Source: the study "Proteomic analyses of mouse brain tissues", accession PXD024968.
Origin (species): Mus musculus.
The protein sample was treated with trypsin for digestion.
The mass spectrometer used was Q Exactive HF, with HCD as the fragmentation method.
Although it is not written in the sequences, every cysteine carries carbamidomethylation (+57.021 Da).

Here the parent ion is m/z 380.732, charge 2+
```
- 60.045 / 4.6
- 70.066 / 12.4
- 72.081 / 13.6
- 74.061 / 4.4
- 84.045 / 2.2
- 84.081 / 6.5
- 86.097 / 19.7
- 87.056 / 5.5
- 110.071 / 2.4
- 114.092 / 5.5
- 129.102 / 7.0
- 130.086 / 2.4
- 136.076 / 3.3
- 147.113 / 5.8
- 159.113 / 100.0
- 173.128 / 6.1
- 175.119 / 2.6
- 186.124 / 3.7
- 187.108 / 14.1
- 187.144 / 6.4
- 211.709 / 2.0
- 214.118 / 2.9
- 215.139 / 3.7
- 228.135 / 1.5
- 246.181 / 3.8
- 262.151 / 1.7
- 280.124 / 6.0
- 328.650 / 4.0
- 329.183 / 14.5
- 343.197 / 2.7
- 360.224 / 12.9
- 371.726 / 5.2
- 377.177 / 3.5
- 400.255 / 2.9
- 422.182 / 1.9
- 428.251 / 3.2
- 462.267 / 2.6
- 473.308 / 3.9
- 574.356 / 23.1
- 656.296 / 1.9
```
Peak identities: 147.113 (y(1)); 246.181 (y(2)); 360.224 (y(3)); 473.308 (y(4)); 574.356 (y(5)); 187.108 (b(2)); 129.102 (y(1)-H2O); 130.086 (y(1)-NH3); 343.197 (y(3)-NH3); 60.045 (a(1)); 159.113 (a(2)); 371.726 (prec-H2O²⁺); 186.124 (internal-NV-CO); 187.144 (internal-TI-CO); 214.118 (internal-NV); 215.139 (internal-TI); 228.135 (internal-IN); 329.183 (internal-TIN); 428.251 (internal-VTIN); 72.081 (Imm-V); 74.061 (Imm-T); 84.081 (Imm-K-NH3); 86.097 (Imm-L/I); 87.056 (Imm-N)
Possible identities:
1. SVTINVK [firm, 99%]
PTMs: none | Elemental formula: C33H61N9O11 | Theoretical neutral mass: 759.4491 Da | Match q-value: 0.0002 | From protein: Titin (Ttn, A2ASS6) | Protein's organism: Mus musculus | Precursor neutral mass: 759.449 Da | Order taken from the database: S1-V2